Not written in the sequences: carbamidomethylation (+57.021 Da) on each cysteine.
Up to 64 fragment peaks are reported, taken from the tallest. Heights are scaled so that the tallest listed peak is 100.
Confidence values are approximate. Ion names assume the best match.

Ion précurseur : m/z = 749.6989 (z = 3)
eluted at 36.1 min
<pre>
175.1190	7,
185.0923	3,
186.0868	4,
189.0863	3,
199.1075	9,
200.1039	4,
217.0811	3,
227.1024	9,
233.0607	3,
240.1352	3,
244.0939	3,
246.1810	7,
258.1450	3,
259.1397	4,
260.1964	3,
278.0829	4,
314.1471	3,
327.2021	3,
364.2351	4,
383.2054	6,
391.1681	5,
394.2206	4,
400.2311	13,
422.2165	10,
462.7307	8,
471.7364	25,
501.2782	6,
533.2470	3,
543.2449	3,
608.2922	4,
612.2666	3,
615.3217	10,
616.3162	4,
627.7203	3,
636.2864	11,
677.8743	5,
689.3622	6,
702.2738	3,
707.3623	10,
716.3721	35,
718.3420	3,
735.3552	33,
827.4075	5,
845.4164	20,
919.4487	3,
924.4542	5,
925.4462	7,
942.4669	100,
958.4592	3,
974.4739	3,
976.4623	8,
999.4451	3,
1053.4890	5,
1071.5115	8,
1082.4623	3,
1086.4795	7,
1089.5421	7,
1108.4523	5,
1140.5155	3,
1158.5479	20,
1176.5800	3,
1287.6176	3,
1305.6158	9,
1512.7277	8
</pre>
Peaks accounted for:
- y(1), 175.12
- y(3), 400.23
- y(4), 501.28
- y(5), 615.32
- y(6), 716.37
- y(7), 845.42
- y(8), 942.47
- y(8) 2+, 471.74
- y(9), 1071.51
- y(10), 1158.55
- y(14), 1512.73
- b(3), 186.09
- b(4), 314.15
- b(8), 636.29
- b(9), 735.36
- b(11), 919.45
- b(12), 976.46
- b(13), 1089.54
- b(14), 1176.58
- b(15), 1305.62
- y(3)-NH3, 383.21
- y(7)-H2O, 827.41
- y(8)-H2O, 924.45
- y(8)-NH3, 925.45
- y(8)-H2O 2+, 462.73
- y(9)-H2O, 1053.49
- y(10)-H2O, 1140.52
- b(12)-H2O, 958.46
- b(15)-H2O, 1287.62
- a(8), 608.29
- a(9), 707.36
- PS internal, 185.09
- SE-CO internal, 189.09
- TP internal, 199.11
- AQ internal, 200.10
- SE internal, 217.08
- EP internal, 227.10
- SGL-H2O internal, 240.14
- SGL internal, 258.15
- PETNT internal, 543.24
First choice: GGAQGAGHVPSGLSEPETNTPQR
How sure: high
Mods: none; Theoretical neutral mass: 2246.0676 Da; Bond coverage: 15 of 22; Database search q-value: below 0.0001; Protein's organism: Zalophus californianus; Stretches of unproven order: G1-A3, G5-H8, P10-S11, P21-Q22

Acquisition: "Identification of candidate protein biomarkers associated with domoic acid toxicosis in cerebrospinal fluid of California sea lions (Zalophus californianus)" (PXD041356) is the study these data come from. Species of origin: Zalophus californianus. The sample: material: cerebrospinal fluid; setting: stranded animals in rehabilitation, collected post-mortem. Cleavage enzyme: trypsin. Mass spectrometer used: Orbitrap Fusion Lumos.